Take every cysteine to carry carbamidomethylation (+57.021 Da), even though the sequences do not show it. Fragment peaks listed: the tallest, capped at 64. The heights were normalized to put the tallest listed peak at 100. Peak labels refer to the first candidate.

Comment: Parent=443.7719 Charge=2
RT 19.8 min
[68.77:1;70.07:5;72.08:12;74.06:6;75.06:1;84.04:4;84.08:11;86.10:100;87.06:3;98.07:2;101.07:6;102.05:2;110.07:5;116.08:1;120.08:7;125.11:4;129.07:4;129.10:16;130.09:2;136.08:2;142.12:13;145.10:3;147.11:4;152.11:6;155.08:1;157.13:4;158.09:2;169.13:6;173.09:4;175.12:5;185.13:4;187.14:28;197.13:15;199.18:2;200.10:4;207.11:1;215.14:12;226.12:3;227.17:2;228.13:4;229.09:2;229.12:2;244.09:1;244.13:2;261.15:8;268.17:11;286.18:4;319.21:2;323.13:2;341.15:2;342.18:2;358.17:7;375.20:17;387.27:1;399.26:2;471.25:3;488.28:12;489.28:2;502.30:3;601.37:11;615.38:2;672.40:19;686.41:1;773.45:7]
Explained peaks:
* 147.11 = y1
* 261.15 = y2
* 375.20 = y3
* 488.28 = y4
* 601.37 = y5
* 672.40 = y6
* 773.45 = y7
* 215.14 = b2
* 286.18 = b3
* 399.26 = b4
* 129.10 = y1-H2O
* 130.09 = y1-NH3
* 244.13 = y2-NH3
* 358.17 = y3-NH3
* 471.25 = y4-NH3
* 197.13 = b2-H2O
* 268.17 = b3-H2O
* 187.14 = a2
* 145.10 = internal TA-CO
* 155.08 = internal TA-H2O
* 157.13 = internal AL-CO
* 173.09 = internal TA
* 185.13 = internal AL
* 199.18 = internal LI-CO
* 227.17 = internal LI
* 228.13 = internal IN
* 229.09 = internal NN
* 74.06 = imm(T)
* 84.08 = imm(K-NH3)
* 86.10 = imm(L/I)
* 87.06 = imm(N)
Top hit: LTALINNK
Probability correct: 0.99
Monoisotopic mass: 885.5284 Da | Backbone bonds with an ion: 7 of 7 | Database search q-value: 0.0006 | Observed mass: 885.529 Da | Residues whose order the peaks leave open: none

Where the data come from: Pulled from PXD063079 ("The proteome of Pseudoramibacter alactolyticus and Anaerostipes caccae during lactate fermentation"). The study covers Anaerostipes caccae and Pseudoramibacter alactolyticus. Sample details: material: cells; time: mid-exponential phase. Peptides were generated by digestion with trypsin. These are HCD spectra acquired on Q Exactive.